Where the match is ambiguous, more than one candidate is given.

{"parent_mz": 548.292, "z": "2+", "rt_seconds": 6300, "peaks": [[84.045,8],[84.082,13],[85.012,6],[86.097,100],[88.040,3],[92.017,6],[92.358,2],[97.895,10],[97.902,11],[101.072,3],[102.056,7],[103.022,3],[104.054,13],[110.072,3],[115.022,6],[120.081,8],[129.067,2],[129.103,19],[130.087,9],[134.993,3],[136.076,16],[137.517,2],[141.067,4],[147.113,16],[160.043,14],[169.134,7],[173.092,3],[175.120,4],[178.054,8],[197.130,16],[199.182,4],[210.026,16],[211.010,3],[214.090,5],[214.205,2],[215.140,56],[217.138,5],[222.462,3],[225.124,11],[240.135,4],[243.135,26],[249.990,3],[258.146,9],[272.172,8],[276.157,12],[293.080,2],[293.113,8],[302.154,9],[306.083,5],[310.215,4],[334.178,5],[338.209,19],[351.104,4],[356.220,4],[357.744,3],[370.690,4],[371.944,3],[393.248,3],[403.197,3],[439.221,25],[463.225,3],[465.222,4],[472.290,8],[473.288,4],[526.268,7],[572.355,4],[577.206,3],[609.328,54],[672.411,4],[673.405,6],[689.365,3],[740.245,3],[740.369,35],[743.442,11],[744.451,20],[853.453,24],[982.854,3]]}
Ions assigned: Imm-E-H2O (84.045), Imm-K-NH3 (84.082), Imm-L/I (86.097), a1 (102.056), Imm-M (104.054), y1-H2O (129.103), y1-NH3 (130.087), Imm-Y (136.076), y1 (147.113), a2 (215.140), b2-H2O (225.124), b2 (243.135), y2-H2O (258.146), y2 (276.157), int(YE) (293.113), int(LMG) (302.154), int(GIY) (334.178), b3-H2O (338.209), b3 (356.220), y6++ (370.690), y3 (439.221), int(GIYE) (463.225), int(MGIY) (465.222), b5-H2O (526.268), y5 (609.328), y6 (740.369), y7 (853.453)
First choice: ELLMGIYEK
Match confidence: 0.99
Explained intensity: 65% | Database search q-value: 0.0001 | Order not fixed by the main ion series: E1-L2, G5-I6

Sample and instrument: Species of origin: Arabidopsis thaliana. Protease: trypsin. Spectrometer: Q Exactive.